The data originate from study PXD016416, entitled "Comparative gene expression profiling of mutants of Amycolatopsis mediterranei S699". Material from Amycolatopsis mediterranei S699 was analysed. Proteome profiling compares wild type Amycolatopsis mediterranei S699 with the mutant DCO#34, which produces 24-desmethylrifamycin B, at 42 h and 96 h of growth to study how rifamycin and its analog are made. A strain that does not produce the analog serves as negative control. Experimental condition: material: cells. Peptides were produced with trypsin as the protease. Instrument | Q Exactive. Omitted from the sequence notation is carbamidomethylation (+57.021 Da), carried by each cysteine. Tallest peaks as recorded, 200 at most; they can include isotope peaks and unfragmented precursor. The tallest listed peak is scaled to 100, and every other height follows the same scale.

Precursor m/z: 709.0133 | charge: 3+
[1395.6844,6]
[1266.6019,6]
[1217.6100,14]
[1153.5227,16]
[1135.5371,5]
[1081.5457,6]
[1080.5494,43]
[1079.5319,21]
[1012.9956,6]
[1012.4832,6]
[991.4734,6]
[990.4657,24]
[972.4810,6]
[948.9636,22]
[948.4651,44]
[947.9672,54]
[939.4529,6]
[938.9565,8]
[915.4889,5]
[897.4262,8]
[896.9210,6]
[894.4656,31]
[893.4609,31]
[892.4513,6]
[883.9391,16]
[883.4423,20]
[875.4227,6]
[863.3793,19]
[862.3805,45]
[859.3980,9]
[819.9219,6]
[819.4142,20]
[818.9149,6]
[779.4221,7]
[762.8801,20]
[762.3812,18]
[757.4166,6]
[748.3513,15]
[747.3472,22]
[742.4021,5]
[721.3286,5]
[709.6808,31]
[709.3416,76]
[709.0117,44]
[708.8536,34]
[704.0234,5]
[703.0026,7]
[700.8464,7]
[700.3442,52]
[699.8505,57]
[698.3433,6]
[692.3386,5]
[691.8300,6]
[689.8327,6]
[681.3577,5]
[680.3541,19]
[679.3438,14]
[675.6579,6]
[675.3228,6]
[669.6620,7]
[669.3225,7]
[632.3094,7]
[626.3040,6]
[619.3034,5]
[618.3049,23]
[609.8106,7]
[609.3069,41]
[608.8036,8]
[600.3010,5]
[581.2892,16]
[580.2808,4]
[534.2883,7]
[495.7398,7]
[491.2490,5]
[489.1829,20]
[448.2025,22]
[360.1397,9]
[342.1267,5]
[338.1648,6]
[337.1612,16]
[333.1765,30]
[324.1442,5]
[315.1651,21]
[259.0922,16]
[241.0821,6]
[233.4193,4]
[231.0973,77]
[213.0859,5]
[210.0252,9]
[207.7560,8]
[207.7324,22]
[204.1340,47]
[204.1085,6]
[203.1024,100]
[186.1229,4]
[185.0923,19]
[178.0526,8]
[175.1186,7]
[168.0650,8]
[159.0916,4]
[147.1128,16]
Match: TEEEIKELYKDEGIDEGK (0.99)
Formula: C91H145N21O37
Theoretical neutral mass: 2124.0110 Da
Error: +3.3 ppm
Cleavages seen: 16 of 17
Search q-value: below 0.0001
Organism: Amycolatopsis mediterranei
Order not shown by the fragments: G13-I14
Ions assigned: 203.1024 = a2 | 231.0973 = b2 | 709.3416 = precursor+++ M+1 | 947.9672 = y16++ | 204.1340 = y2 | 862.3805 = y8 | 709.0117 = precursor+++ | 948.4651 = y16++ M+1 | 709.6808 = precursor+++ M+2 | 333.1765 = y3 | 990.4657 = y9 | 618.3049 = y6 | 747.3472 = y7 | 448.2025 = y4 | 948.9636 = y16++ M+2 | 315.1651 = y3-H2O | 489.1829 = b4 | 883.4423 = y15++ | 762.8801 = y13++ M+1 | 863.3793 = y8 M+1 | 762.3812 = y13++ | 1153.5227 = y10 | 259.0922 = int(EE) | 883.9391 = y15++ M+1 | 147.1128 = y1 | 748.3513 = y7 M+1 | 360.1397 = b3 | 859.3980 = b7 | 897.4262 = b15++ M+1 | 938.9565 = y16-H2O++ | 495.7398 = y9++ | 534.2883 = int(KELY) | 632.3094 = y16+++ | 703.0026 = precursor-H2O+++ | 939.4529 = y16-H2O++ M+1 | 698.3433 = y12++ | 675.6579 = y17+++ M+1 | 896.9210 = b15++ | 972.4810 = b8 | 818.9149 = y14++ | 991.4734 = y9 M+1 | 1395.6844 = y12 | 689.8327 = b11++ | 1266.6019 = y11 | 1012.4832 = y17++ | 675.3228 = y17+++ | 241.0821 = int(EE-H2O) | 619.3034 = y6 M+1 | 342.1267 = b3-H2O | 1135.5371 = b9 | 213.0859 = b2-H2O | 600.3010 = y6-H2O | 186.1229 = y2-H2O